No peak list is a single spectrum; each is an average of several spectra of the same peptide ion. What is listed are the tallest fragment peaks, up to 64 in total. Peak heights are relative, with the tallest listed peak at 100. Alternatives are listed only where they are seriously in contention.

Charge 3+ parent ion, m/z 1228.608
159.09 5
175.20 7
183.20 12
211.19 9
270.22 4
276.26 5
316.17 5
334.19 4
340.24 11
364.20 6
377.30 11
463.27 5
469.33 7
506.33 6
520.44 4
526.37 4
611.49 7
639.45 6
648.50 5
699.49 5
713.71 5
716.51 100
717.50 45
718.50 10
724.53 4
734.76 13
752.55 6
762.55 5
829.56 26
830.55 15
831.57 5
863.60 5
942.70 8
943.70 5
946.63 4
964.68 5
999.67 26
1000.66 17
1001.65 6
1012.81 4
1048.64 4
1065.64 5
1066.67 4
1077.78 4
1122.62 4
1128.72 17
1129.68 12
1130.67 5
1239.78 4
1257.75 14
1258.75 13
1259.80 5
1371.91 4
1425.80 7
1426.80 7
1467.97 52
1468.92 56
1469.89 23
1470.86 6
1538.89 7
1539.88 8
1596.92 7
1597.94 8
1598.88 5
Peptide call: IVGLHQNTTTGSTDITDM[Oxidation]WEPLEEGLLPLETTR
Confidence: 80%
Runners-up: IVGLHQNTTTGSTDITDMW[Oxidation]EPLEEGLLPLETTR (confidence 15%)
The doubt is over which residue is modified.
Identified fragments (first sequence): 175.20 (y1); 276.26 (y2); 377.30 (y3); 506.33 (y4); 716.51 (y6); 829.56 (y7); 999.67 (y9); 1128.72 (y10); 1257.75 (y11); 1467.97 (y13); 734.76 (y13^2); 1596.92 (y14); 270.22 (b3); 520.44 (b5); 648.50 (b6); 762.55 (b7); 863.60 (b8); 964.68 (b9); 1065.64 (b10); 1122.62 (b11); 1425.80 (b14); 1538.89 (b15); 1371.91 (b25^2); 699.49 (y6-NH3); 1239.78 (y11-H2O); 946.63 (b9-H2O); 1048.64 (b10-NH3); 159.09 (W immonium); 717.50 (y6+i); 830.55 (y7+i); 1000.66 (y9+i); 1066.67 (b10+i); 1129.68 (y10+i); 1258.75 (y11+i); 1426.80 (b14+i); 1468.92 (y13+i); 1539.88 (b15+i); 1597.94 (y14+i)

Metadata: Sample: Zea mays. Note that fragmentation was by HCD. Fragment tolerance: 0.5 m/z.